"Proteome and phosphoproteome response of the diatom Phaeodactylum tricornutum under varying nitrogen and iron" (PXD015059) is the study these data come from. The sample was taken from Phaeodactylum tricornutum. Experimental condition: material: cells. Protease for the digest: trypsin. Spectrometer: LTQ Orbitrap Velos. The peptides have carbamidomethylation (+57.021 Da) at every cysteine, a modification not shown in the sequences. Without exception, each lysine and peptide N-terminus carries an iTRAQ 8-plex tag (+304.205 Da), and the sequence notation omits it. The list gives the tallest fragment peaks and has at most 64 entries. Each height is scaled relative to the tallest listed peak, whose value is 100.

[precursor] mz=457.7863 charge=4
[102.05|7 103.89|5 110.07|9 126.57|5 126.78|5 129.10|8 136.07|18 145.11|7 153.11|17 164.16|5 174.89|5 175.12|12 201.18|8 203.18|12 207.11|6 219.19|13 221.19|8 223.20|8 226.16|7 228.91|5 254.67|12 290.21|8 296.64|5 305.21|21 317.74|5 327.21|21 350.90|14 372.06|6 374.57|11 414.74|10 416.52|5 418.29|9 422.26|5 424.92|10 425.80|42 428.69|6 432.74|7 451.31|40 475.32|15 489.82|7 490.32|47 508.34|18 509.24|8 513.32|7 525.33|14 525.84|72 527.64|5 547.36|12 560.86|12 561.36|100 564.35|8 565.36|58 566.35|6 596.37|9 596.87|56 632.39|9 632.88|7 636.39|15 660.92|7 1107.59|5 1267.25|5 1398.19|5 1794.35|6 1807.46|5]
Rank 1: IKEAAAAGGK
Match confidence: secure, 99%
Modified residues: only the fixed ones; Theoretical neutral mass: 1827.1346 Da; Explained intensity: 56%; Cleavages seen: 9 of 9; Source protein: 60S ribosomal protein L7a (PHATRDRAFT_23079, B7GA10); Order not shown by the fragments: none
Fragment matches: 102.05 = imm. E; 226.16 = y1²⁺; 254.67 = y2²⁺; 305.21 = cleaved tag; 418.29 = b1; 425.80 = b2²⁺; 451.31 = y1; 490.32 = b3²⁺; 508.34 = y2; 525.84 = b4²⁺; 561.36 = b5²⁺; 565.36 = y3; 596.87 = b6²⁺; 632.39 = b7²⁺; 636.39 = y4